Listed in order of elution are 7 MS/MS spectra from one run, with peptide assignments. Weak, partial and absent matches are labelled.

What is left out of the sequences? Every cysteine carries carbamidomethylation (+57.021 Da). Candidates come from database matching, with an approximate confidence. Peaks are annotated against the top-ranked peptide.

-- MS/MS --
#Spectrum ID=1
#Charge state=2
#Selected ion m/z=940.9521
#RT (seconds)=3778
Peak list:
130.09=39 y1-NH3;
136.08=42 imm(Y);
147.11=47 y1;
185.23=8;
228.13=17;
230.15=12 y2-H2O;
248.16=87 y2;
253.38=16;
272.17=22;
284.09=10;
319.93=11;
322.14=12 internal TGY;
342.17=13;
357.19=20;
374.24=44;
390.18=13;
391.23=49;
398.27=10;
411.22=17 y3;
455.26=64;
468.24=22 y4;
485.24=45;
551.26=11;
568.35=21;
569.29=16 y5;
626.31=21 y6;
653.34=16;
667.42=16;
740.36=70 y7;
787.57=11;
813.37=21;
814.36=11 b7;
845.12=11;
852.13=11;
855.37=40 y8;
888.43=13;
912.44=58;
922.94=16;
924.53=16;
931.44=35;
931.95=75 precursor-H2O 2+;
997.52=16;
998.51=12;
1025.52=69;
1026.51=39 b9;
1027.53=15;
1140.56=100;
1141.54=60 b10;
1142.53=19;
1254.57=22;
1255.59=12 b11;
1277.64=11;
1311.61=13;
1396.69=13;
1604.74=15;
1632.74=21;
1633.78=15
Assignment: [+43.0058]-TGRQPACVIDNGTGYTK, 80%

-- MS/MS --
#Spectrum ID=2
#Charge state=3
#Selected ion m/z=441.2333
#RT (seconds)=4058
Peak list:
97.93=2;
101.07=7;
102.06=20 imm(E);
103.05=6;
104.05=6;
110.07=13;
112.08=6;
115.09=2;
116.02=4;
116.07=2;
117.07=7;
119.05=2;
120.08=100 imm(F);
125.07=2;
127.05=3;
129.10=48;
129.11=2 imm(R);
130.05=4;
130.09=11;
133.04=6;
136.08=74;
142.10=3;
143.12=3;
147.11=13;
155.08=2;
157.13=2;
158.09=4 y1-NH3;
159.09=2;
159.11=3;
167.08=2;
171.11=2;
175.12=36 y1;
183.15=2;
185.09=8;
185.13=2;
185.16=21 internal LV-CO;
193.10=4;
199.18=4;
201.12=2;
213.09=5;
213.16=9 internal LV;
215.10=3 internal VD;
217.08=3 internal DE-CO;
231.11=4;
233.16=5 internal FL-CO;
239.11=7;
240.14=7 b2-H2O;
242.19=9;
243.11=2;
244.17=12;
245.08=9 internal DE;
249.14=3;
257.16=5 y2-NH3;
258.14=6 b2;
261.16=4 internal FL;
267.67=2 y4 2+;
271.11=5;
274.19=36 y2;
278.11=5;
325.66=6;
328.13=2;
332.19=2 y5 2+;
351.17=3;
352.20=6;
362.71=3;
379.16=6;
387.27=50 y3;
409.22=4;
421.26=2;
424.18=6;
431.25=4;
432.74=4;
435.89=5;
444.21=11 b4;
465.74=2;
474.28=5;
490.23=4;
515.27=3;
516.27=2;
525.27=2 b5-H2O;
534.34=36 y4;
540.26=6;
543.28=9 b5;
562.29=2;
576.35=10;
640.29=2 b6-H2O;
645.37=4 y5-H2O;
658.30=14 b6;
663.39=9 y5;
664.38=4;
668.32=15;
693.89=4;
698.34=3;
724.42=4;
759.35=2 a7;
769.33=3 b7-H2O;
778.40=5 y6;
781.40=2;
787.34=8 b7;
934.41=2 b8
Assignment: KEGEVDEFLVR picked at isotope +1, 99%

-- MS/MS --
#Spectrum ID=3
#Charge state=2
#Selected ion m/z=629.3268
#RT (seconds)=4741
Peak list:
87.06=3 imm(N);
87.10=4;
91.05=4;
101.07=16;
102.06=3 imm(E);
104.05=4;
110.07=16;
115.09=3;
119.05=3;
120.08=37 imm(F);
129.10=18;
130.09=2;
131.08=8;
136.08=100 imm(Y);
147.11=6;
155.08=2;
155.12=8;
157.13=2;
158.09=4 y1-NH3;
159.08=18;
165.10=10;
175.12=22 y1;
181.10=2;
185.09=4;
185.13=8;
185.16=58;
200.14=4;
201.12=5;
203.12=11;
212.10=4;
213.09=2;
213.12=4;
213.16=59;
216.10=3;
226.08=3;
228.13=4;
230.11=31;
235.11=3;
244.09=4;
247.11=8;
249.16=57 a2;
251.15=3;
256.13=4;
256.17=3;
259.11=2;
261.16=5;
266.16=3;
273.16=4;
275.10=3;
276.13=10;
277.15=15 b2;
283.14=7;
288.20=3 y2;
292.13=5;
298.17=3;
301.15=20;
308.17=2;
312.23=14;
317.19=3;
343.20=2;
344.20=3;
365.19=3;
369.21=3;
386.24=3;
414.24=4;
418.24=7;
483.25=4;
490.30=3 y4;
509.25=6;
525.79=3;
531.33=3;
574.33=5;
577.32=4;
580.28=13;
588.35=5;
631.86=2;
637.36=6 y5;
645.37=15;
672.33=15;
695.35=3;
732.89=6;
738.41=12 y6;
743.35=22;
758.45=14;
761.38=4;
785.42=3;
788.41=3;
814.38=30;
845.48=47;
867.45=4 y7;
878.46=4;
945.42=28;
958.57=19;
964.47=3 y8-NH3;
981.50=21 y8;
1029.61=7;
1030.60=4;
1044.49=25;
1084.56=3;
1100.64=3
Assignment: YLNETFTTLR, 95%

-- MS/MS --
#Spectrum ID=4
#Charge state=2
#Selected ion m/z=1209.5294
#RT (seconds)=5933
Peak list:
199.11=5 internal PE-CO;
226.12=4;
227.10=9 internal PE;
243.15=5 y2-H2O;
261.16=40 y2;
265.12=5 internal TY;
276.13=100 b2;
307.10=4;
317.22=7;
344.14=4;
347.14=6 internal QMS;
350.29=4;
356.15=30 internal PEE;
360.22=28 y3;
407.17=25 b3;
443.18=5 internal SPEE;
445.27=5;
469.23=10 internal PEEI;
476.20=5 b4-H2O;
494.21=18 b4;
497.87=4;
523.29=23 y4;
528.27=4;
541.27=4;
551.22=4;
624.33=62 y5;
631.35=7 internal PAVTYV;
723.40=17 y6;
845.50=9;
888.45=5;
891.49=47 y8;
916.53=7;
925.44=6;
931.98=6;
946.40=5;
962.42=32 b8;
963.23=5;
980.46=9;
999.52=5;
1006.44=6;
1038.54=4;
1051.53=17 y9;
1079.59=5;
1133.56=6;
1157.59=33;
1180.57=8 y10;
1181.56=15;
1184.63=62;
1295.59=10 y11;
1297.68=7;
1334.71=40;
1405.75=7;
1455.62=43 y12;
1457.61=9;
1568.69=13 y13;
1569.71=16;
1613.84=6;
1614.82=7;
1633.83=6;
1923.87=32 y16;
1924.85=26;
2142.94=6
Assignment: FQMSPEEICDECPAVTYVNK picked at isotope +1, 99%

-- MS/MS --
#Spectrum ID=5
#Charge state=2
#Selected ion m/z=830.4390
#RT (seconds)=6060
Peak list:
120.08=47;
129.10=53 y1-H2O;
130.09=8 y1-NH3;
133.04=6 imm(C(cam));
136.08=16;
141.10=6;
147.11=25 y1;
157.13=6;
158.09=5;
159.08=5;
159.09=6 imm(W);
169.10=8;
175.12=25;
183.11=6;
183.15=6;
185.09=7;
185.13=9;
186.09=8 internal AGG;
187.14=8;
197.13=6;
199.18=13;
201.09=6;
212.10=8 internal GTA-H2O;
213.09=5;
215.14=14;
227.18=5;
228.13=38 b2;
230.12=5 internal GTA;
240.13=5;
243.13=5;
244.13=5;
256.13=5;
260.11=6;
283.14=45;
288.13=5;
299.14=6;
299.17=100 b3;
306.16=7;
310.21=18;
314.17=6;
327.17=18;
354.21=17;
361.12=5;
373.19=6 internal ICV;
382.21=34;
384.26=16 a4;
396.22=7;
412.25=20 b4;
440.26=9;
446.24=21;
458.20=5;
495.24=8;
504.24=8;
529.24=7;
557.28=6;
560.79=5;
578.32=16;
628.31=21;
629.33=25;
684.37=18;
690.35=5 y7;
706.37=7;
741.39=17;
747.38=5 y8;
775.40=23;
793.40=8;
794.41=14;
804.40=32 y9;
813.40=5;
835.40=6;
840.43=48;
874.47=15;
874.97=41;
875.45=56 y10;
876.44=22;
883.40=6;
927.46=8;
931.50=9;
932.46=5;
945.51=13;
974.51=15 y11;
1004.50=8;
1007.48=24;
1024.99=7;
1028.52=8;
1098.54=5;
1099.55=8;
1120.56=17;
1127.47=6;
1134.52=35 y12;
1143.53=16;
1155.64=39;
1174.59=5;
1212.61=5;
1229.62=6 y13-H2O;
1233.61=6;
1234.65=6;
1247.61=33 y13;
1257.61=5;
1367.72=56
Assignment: LNAIICVAGGWAGGTAK picked at isotope +1, 99%

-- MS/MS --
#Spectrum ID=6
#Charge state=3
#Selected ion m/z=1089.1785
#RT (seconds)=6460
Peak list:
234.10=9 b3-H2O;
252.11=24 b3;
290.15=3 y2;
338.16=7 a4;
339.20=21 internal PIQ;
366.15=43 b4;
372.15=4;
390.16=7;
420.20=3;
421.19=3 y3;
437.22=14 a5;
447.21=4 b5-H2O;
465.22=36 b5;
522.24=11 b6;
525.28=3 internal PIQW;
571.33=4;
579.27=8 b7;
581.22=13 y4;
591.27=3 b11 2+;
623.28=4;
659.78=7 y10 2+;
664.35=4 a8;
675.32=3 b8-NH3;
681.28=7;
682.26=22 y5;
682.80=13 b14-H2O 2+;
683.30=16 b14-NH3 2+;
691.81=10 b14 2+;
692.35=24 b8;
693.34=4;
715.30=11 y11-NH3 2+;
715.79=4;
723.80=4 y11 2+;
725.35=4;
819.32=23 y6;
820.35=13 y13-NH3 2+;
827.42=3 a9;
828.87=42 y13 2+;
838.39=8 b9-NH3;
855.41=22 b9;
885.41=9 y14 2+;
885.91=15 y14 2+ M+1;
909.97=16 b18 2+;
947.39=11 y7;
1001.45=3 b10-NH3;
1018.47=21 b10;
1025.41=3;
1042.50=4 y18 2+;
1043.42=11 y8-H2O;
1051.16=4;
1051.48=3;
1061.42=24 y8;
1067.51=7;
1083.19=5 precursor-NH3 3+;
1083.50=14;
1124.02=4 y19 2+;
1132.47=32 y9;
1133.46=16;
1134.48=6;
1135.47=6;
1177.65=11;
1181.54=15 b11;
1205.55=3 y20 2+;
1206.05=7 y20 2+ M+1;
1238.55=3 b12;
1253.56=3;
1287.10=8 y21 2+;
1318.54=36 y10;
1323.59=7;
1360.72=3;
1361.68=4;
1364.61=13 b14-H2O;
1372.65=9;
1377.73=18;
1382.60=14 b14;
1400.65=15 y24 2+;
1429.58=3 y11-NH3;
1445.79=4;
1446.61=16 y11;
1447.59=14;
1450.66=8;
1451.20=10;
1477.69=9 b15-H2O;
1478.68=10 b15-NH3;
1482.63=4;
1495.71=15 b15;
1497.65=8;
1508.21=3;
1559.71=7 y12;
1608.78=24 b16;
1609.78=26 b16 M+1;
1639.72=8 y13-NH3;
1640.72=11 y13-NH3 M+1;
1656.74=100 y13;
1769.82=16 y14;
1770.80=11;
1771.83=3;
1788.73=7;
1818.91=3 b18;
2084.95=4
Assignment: GGHNVGGLYYYGGSILPIQWANQHTCMDR picked at isotope +1, 99%

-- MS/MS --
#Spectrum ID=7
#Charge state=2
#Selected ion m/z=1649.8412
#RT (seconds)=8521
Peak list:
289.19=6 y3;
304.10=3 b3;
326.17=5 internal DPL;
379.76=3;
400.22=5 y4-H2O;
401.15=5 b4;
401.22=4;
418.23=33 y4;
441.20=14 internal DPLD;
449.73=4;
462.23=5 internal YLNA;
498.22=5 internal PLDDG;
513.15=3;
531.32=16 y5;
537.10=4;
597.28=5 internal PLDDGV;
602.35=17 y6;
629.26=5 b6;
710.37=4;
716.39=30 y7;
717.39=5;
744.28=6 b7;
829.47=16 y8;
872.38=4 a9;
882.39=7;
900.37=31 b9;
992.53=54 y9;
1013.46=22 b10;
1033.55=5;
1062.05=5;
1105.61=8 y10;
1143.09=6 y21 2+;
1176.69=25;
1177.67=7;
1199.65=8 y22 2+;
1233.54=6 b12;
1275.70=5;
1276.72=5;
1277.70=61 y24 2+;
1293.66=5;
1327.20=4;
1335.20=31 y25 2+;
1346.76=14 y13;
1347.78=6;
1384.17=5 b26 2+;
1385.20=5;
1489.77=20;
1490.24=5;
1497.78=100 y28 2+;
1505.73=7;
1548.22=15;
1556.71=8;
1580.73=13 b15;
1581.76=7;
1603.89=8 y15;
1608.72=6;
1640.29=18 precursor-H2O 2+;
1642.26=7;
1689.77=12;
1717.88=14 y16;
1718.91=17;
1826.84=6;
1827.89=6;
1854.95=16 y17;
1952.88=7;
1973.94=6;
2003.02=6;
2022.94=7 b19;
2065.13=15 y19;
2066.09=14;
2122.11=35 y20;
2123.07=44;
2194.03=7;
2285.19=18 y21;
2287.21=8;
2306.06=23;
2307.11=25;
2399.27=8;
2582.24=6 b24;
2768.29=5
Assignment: MGDPLDDGVIYGPLHNEQAVAIYLNAIEAAK picked at isotope +1, 90%

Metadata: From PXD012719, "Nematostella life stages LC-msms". The sample was prepared from Nematostella vectensis. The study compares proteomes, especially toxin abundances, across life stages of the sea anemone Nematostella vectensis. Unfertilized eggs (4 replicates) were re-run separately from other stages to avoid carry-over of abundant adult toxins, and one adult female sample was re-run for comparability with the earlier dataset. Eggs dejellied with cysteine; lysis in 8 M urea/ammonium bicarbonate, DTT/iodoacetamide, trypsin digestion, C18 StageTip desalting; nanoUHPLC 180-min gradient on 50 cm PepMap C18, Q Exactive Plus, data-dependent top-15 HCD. Protease: trypsin. Acquired with HCD fragmentation.